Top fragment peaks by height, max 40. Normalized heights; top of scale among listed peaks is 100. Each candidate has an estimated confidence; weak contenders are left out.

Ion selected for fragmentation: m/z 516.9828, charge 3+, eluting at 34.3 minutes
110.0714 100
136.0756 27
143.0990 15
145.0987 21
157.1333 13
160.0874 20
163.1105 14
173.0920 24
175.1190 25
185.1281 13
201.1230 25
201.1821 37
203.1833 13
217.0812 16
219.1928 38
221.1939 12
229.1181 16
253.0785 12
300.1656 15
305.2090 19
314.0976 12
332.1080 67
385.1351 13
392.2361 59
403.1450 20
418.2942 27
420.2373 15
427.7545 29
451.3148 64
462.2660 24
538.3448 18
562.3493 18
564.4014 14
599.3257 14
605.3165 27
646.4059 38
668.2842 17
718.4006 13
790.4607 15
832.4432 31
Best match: [iTRAQ8plex]-LVEHAMIK[iTRAQ8plex]
Certainty: secure
Formula: C56[13C]14H121N17[15N]2O17S
Precursor mass error: -3.4 ppm
Intensity explained: 33%
Cleavages seen: 6 of 7
Protein match: protein-glutamine gamma-glutamyltransferase (B6CGM1)
Organism: Penaeus vannamei
Assigned peaks: 451.3148: y1 | 564.4014: y2 | 418.2942: b1 | 646.4059: b3 | 392.2361: b4^2 | 427.7545: b5^2 | 110.0714: Imm-H

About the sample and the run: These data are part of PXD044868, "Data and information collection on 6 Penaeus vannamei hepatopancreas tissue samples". Species sampled: Penaeus vannamei. Proteins were cut into peptides with trypsin. The measurements were made on Q Exactive HF.